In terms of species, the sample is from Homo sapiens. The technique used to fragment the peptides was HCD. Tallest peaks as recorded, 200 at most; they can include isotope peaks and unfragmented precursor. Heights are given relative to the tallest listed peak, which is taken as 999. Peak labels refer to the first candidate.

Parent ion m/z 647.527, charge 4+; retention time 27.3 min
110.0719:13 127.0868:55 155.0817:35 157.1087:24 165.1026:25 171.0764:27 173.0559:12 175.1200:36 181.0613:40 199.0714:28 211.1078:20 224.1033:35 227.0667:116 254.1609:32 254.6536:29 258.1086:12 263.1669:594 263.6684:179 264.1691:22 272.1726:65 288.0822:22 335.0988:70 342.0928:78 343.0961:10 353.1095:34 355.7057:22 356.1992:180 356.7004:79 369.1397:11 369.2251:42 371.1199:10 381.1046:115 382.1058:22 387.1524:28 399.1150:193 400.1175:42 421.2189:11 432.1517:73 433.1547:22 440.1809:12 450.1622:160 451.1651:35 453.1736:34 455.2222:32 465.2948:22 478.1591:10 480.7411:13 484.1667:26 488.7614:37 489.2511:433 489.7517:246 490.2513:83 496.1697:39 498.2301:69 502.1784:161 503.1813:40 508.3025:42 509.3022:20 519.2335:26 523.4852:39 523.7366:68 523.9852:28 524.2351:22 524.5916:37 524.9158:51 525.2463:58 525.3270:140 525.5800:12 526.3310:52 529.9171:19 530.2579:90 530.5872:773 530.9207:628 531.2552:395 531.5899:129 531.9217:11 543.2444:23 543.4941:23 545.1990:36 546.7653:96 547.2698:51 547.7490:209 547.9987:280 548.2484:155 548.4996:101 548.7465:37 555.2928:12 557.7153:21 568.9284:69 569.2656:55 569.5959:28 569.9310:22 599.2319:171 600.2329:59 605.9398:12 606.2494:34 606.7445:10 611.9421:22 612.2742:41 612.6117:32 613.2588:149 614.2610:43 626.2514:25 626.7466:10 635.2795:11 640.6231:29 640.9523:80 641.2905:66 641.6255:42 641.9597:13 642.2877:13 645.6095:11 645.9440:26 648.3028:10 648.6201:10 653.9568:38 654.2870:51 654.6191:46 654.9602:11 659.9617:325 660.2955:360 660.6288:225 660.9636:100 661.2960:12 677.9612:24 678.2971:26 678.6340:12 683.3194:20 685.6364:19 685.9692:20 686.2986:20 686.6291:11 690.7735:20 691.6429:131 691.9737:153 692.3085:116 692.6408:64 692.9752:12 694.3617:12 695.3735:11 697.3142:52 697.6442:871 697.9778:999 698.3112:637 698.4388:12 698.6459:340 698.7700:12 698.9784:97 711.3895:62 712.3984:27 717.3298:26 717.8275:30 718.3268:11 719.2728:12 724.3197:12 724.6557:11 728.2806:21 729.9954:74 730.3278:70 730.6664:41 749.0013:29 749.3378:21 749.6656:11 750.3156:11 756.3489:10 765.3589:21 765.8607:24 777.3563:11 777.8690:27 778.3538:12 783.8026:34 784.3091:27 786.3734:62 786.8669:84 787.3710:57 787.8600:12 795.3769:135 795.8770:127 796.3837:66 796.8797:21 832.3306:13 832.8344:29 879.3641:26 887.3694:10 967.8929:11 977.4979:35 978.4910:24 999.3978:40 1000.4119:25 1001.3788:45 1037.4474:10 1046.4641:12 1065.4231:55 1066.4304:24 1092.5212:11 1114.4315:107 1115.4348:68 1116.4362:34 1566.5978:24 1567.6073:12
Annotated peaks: 175.12 y1 +R; 272.17 y2 +P; 525.33 y4 +PR; 263.17 y4^2; 711.39 y6 +GQ[Deamidated]; 356.20 y6^2; 977.50 y8 +HE; 489.25 y8^2; 1092.52 y9 +D; 546.77 y9^2; 455.22 y11^3 +RD; 498.23 y12^3 +E; 795.38 y13^2 +P; 530.59 y13^3; 568.93 y14^3 +D; 611.94 y15^3 +E; 640.95 y16^3 +S; 659.96 y17^3 +G; 626.25 b17^3; 157.11 y1-H2O; 254.16 y2-H2O; 508.30 y4-NH3; 254.65 y4-NH3^2; 694.36 y6-NH3; 480.74 y8-NH3^2; 786.37 y13-H2O^2; 786.87 y13-NH3^2; 227.07 b2-NH3; 342.09 b3-NH3; 399.12 b4-NH3; 496.17 b5-NH3; 127.09 internal GP-CO; 155.08 internal GP; 173.06 internal DG; 288.08 internal DDG; 453.17 internal HEGQ[Deamidated]; 613.26 internal PERDD; 750.32 internal PERDDH; 110.07 H immonium; 263.67 y4^2+i; 264.17 y4^2+2i; 343.10 b3-NH3+i; 356.70 y6^2+i; 400.12 b4-NH3+i; 489.75 y8^2+i; 490.25 y8^2+2i; 509.30 y4-NH3+i; 526.33 y4+i; 530.92 y13^3+i; 531.26 y13^3+2i; 531.59 y13^3+3i; 547.27 y9^2+i; 569.27 y14^3+i; 569.60 y14^3+2i; 569.93 y14^3+3i; 612.27 y15^3+i; 612.61 y15^3+2i; 614.26 internal PERDD+i; 641.29 y16^3+i; 641.63 y16^3+2i; 641.96 y16^3+3i; 660.30 y17^3+i; 660.63 y17^3+2i; 660.96 y17^3+3i; 712.40 y6+i; 787.37 y13-NH3^2+i; 795.88 y13^2+i; 796.38 y13^2+2i; 796.88 y13^2+3i
Peptide call: QDDGPPGSEDPERDDHEGQ[Deamidated]PRPR (probable, 90%)
Modifications: deamidation on Q19 | Molecular formula: C103H155N35O44 | Protein match: Neurexophilin-3 (NXPH3, O95157) | Residues: 23-45 | Observed mass: 2586.079 Da | Residues the ladder does not order: Q1-P6, R13-D14, H16-E17, G18-Q19, P20-R21